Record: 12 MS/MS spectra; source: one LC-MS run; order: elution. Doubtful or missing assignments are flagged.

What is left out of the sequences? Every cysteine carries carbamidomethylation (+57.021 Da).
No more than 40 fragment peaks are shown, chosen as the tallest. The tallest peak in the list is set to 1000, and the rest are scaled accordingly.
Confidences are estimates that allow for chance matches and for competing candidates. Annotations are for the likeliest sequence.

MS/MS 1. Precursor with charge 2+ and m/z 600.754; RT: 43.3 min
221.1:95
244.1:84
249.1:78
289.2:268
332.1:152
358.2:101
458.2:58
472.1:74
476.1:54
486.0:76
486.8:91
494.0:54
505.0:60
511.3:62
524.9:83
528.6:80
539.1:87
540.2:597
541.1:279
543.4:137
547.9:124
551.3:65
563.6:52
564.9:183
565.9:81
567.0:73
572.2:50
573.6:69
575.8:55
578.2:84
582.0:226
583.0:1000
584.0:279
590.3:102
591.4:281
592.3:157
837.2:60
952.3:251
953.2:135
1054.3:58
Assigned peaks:
221.1  a2
249.1  b2
837.2  y6
952.3  y7
953.2  y7 iso1
1054.3  b8
Suggested sequence: TFDCECIQK
Estimated confidence: 95%
Also possible: none close
PTMs: only the fixed ones
Formula: C49H77N13O18S2
Residues whose order the peaks leave open: T1-F2, C4-Q8

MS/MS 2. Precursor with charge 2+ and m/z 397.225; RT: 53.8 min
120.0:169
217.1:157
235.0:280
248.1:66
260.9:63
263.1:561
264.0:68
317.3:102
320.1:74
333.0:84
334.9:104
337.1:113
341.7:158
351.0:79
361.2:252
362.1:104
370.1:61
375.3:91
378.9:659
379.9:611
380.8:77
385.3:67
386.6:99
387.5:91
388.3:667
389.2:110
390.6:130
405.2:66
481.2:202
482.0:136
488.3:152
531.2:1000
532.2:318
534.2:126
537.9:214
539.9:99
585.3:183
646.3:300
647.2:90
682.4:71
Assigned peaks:
235.0  a2
248.1  y2
263.1  b2
320.1  b3
361.2  y3
388.3  p-18^2+
405.2  a4
531.2  y5
532.2  y5 iso1
646.3  y6
Suggested sequence: FDGILTK
Estimated confidence: 98%
Also possible: none close
PTMs: none
Formula: C37H60N8O11
Residues whose order the peaks leave open: T6-K7

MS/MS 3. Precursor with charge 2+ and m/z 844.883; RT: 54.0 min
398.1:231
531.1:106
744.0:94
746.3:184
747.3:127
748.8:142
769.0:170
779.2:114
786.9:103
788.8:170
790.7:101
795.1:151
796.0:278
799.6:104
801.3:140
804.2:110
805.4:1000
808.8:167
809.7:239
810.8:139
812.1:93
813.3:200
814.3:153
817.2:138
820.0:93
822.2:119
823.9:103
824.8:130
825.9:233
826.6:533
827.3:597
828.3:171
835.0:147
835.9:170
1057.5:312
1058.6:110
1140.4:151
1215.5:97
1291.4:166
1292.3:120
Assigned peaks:
531.1  y5
746.3  y8
835.9  p-18^2+
1140.4  b12-18
1215.5  b13
Suggested sequence: [+42.0106]-AGNTAEEVEGSAGPETK
Estimated confidence: 90%
Also possible: none close
PTMs: acetylation on the N-terminus
Formula: C68H109N19O31
Residues whose order the peaks leave open: A1-E9, G10-A12, P14-K17

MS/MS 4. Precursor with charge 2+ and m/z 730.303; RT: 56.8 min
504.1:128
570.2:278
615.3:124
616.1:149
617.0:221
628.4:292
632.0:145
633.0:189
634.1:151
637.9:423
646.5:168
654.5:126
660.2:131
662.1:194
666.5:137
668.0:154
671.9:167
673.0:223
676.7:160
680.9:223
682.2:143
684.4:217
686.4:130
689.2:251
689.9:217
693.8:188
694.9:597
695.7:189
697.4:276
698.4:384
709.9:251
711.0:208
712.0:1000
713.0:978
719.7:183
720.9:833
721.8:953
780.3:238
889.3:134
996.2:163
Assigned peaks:
615.3  y5-18
662.1  b6-18
720.9  p-18^2+
780.3  y6
Suggested sequence: M[+15.9949]SDNSEFEDLTR
Estimated confidence: 90%
Also possible: none close
PTMs: oxidation on M1
Formula: C58H90N16O26S
Residues whose order the peaks leave open: M1-E6, F7-R12

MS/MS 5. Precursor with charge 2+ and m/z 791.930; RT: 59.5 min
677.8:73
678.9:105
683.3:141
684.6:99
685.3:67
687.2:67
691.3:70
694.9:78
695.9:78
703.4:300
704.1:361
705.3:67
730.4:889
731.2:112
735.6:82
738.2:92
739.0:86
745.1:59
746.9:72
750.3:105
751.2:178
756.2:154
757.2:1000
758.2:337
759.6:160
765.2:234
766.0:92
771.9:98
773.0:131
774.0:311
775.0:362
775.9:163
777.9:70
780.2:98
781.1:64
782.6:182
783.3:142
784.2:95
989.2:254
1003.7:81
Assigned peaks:
683.3  y7
685.3  y13^2+
783.3  p-18^2+
Suggested sequence: VNLSQEQTPAGLVAR
Estimated confidence: 60%
Also possible: none close

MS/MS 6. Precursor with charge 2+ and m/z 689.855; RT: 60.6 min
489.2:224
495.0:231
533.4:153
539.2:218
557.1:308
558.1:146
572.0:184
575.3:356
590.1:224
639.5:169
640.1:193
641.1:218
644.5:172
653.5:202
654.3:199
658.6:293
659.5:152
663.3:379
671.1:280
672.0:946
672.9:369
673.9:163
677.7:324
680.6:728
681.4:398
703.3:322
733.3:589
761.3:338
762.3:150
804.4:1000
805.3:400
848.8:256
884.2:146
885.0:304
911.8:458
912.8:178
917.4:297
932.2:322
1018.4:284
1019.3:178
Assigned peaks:
489.2  y4
575.3  b6
590.1  y5
680.6  p-18^2+
703.3  y6
804.4  y7
805.3  y7 iso1
917.4  y8
1018.4  y9
1019.3  y9 iso1
Suggested sequence: SDGTTITLTNIDK
Estimated confidence: 99%
Also possible: none close
PTMs: none
Formula: C57H99N15O24
Residues whose order the peaks leave open: S1-T4, N10-K13

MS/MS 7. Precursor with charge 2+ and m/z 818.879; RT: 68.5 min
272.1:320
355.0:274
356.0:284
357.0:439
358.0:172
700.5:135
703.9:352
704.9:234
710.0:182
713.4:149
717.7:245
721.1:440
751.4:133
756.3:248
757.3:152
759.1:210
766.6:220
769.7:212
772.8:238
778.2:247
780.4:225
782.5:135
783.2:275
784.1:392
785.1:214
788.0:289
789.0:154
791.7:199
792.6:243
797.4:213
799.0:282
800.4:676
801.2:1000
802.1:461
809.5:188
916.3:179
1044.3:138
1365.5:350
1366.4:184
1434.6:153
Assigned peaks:
272.1  y2
710.0  y12^2+
721.1  b6
756.3  y7
757.3  y7 iso1
916.3  y8
1044.3  y9
1365.5  b12
1366.4  b12 iso1
1434.6  a13
Suggested sequence: FAINFQCGPNTDPR
Estimated confidence: 90%
Also possible: none close
PTMs: only the fixed ones
Formula: C71H105N21O22S
Residues whose order the peaks leave open: F1-A2, I3-F5, G8-D12, P13-R14

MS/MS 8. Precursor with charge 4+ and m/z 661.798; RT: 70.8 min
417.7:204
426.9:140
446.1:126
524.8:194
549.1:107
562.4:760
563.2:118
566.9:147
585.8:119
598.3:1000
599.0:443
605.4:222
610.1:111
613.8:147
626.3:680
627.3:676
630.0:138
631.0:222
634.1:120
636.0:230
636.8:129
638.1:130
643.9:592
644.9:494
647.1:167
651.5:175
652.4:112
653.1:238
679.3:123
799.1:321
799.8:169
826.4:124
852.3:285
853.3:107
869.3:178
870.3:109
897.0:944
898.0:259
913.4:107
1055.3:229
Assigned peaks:
426.9  b7^2+
524.8  b9^2+
598.3  b10^2+ or y16^3+
605.4  b5
799.1  y14^2+
852.3  b7
853.3  b7 iso1
897.0  y16^2+
Suggested sequence: RVYGESCPVFCPSHYSPVCGASK
Estimated confidence: 90%
Also possible: none close
PTMs: only the fixed ones
Formula: C114H170N32O35S3
Residues whose order the peaks leave open: R1-E5, S6-C7, P8-V9, F10-K23

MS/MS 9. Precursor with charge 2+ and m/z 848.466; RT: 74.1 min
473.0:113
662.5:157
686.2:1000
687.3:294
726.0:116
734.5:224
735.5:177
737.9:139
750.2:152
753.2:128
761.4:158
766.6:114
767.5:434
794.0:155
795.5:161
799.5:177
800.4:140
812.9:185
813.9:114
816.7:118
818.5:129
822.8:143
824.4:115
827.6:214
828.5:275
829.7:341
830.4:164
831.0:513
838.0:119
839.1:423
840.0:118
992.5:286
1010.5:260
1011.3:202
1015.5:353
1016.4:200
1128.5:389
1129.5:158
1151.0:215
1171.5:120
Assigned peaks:
686.2  y6
687.3  y6 iso1
839.1  p-18^2+
992.5  b9-18
1010.5  b9
1011.3  b9 iso1
1015.5  y9
1016.4  y9 iso1
1128.5  y10
1129.5  y10 iso1
Suggested sequence: IINQVLDTIPEGEVR
Estimated confidence: 90%
Also possible: none close
PTMs: none
Formula: C74H126N20O25
Residues whose order the peaks leave open: I1-V5, D7-I9, P10-R15

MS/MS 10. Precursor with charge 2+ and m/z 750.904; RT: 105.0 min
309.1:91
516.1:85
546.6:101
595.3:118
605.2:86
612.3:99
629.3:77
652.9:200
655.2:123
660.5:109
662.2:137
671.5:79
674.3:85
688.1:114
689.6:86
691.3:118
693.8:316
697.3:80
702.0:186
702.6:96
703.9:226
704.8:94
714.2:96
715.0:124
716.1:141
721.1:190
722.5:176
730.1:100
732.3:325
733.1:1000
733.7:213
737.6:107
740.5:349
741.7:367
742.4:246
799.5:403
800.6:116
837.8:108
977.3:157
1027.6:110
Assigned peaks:
309.1  b3-18
516.1  y4
612.3  y5-17
629.3  y5
693.8  y12^2+
741.7  p-18^2+
799.5  y7
800.6  y7 iso1
1027.6  y9
Suggested sequence: NPDFDIGLLLLDR
Estimated confidence: 99%
Also possible: none close
PTMs: none
Formula: C68H109N17O21
Residues whose order the peaks leave open: P2-F4, D5-I6, G7-L8, L10-R13

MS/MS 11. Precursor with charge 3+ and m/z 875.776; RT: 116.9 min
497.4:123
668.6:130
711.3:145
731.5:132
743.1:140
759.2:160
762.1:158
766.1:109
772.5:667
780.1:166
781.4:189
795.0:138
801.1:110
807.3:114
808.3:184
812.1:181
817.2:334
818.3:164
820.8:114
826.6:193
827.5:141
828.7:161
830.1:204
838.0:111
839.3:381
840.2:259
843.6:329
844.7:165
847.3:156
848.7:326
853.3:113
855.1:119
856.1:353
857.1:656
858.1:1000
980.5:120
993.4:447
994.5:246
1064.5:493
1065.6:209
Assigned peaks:
497.4  y9^2+
772.5  b14-18^2+
781.4  b14^2+
817.2  b15^2+
993.4  y9
994.5  y9 iso1
1064.5  y10
1065.6  y10 iso1
Suggested sequence: AIFGEVDWNDVDTVAPVFISFVGK
Estimated confidence: 60%
Also possible: none close

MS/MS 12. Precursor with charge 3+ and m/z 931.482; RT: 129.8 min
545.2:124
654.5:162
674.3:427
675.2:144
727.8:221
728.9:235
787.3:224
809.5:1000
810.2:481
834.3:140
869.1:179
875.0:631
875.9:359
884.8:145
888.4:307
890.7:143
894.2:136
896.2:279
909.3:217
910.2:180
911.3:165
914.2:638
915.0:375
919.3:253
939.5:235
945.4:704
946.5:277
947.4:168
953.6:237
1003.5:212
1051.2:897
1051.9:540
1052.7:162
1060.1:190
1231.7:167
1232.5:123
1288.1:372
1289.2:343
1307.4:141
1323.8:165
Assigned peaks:
545.2  y5
654.5  b13^2+
674.3  y6
675.2  y6 iso1
727.8  b14^2+
787.3  y7
809.5  b15^2+
875.0  b16^2+
888.4  y8
939.5  b9
945.4  y9
946.5  y9 iso1
1003.5  b19^2+
1051.2  b20-18^2+
1060.1  b20^2+
1231.7  b23^2+
1288.1  b24^2+
1323.8  b25^2+
Suggested sequence: ILAGELDNIPEAAFYMVGTIEDVIAK
Estimated confidence: 90%
Also possible: none close
PTMs: none
Formula: C127H202N28O40S
Residues whose order the peaks leave open: I1-I9, P10-A13, D22-V23

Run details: The biological source of the sample is Pieris rapae rapae. Sperm from ejaculatory duct separated by panning in PBS with protease inhibitor, pelleted; tryptic peptides on 50 cm PepMap C18, 240 min gradient, Orbitrap Fusion Lumos DDA positive mode, CID MS2; label-free quantification in Proteome Discoverer 2.4. The sample: health: wild-caught adult male. Protease used: trypsin. Run on Orbitrap Fusion Lumos, fragmented with CID. MS2 resolution: low (0.5 m/z tolerance).